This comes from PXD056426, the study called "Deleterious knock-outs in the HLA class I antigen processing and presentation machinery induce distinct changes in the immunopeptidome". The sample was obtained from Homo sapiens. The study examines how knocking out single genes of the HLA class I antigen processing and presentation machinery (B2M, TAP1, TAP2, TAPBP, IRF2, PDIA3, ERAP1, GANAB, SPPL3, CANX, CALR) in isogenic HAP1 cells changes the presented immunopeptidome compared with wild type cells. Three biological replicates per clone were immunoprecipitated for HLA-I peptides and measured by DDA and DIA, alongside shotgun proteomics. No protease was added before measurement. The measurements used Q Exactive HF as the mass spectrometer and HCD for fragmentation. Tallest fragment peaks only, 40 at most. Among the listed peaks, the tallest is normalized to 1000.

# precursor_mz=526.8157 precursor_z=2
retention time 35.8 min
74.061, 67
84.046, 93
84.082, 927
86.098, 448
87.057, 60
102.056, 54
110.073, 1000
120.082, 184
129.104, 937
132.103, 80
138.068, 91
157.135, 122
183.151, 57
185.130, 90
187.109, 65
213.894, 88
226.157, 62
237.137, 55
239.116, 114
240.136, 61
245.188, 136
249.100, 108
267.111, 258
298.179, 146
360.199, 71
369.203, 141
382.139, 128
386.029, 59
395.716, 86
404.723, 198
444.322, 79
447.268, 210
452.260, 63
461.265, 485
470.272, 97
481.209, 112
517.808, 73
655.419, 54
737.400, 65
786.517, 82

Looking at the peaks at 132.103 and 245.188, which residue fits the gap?
Observed 113.085, residue mass 113.084, matched to leucine or isoleucine (L/I).

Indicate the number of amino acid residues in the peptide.
Residue count: 9.

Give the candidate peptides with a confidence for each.
- HEDVKKALL	near certain

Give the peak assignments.
84.046: imm E-18
84.082: imm K-17
86.098: imm L/I
102.056: imm E
110.073: imm H
132.103: y_1
157.135: int. AL-28
185.130: int. AL
239.116: a_2
245.188: y_2
249.100: b_2-18
267.111: b_2
360.199: b_6-18^2
369.203: b_6^2
382.139: b_3
395.716: b_7-18^2
404.723: b_7^2
444.322: y_4
452.260: b_8-18^2
461.265: b_8^2
481.209: b_4
517.808: parent-18^2
737.400: b_6
786.517: y_7